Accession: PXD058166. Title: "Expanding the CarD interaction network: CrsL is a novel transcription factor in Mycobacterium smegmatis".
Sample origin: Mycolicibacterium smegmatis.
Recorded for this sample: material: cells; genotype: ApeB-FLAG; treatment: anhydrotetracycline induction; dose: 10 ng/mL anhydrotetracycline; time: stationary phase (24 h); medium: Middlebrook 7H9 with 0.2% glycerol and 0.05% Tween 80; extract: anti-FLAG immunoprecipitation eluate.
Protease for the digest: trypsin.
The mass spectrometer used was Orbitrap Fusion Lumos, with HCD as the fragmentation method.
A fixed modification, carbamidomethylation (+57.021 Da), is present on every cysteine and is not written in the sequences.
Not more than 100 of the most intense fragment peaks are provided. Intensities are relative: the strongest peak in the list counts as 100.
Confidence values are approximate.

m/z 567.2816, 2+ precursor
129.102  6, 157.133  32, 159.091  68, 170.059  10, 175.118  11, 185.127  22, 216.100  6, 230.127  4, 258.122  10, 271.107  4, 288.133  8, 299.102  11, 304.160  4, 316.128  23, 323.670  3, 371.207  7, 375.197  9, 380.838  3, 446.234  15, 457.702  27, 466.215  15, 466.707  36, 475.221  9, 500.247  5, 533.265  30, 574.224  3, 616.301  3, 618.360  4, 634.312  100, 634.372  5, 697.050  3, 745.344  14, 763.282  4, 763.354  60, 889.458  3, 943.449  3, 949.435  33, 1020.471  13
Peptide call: LAWETSAAER (confidence 99%)
Mods: none; Theoretical neutral mass: 1132.5513 Da; Error: -2.3 ppm; Explained intensity: 85%; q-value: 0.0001; Protein match: Hexapeptide transferase family protein (MSMEI_1024, I7FB24); Residues: 219-228; Observed mass: 1132.549 Da; Order taken from the database: none
Ion assignments: 634.312: y6, 159.091: Imm-W, 763.354: y7, 466.707: y8-NH3++, 949.435: y8, 157.133: a2, 533.265: y5, 316.128: WE internal, 185.127: b2, 466.215: y8-H2O++, 446.234: y4, 745.344: y7-H2O, 1020.471: y9, 175.118: y1, 258.122: AW internal, 375.197: y3, 475.221: y8++, 288.133: WE-CO internal, 371.207: b3, 500.247: b4, 230.127: AW-CO internal, 304.160: y2, 616.301: y6-H2O